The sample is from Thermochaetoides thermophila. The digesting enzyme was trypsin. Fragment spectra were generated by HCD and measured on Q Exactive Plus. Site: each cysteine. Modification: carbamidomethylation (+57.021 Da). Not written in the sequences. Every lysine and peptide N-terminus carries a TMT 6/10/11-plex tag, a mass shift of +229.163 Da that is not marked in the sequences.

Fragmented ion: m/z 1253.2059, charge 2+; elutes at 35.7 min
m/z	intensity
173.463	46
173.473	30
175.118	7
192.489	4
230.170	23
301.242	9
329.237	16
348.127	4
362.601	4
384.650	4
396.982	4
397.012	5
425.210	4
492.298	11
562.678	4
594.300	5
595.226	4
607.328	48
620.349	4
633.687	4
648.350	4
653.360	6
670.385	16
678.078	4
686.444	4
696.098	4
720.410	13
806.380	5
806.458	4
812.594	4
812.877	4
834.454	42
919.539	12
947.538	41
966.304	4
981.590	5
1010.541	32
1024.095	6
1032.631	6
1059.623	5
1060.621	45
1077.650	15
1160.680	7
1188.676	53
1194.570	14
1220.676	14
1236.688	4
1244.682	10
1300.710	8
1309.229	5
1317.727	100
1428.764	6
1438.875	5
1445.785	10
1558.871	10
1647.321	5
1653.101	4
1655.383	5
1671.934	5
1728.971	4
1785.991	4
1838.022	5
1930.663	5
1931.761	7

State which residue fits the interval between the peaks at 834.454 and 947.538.
Gap of 113.084 observed, consistent with residue mass 113.084 for leucine or isoleucine (L/I).

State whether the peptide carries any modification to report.
Nope.

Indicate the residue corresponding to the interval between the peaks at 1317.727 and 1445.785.
The peaks are 128.058 apart, matching glutamine (Q) with residue mass 128.059.

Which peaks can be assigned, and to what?
175.118 y_1; 230.170 whole tag; 301.242 a_1; 329.237 b_1; 492.298 b_2; 594.300 int. PGWPGV; 607.328 b_3; 648.350 int. PPIPGW; 653.360 y_6-NH3; 670.385 y_6; 720.410 b_4; 806.458 a_5; 834.454 b_5; 919.539 a_6; 947.538 b_6; 1010.541 y_9; 1032.631 a_7; 1060.621 b_7; 1160.680 a_8; 1188.676 b_8; 1220.676 y_11; 1244.682 p-NH3++; 1300.710 y_12-NH3; 1317.727 y_12; 1428.764 y_13-NH3; 1445.785 y_13; 1558.871 y_14; 1785.991 y_16

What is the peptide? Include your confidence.
VYDLNLLQPPIPGWPGVLER
Confidence in the match: secure, 99%
Alternative assignments: none

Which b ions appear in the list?
b1, b2, b3, b4, b5, b6, b7 and b8.

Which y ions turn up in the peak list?
y1, y6, y9, y11, y12, y13, y14 and y16.

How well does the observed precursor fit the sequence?
The m/z should be 1253.2070 in theory, so the error is -0.9 ppm.

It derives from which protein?
SPRY domain-containing protein (CTHT_0073680, G0SHX2, Chaetomium thermophilum), residues 158 to 177.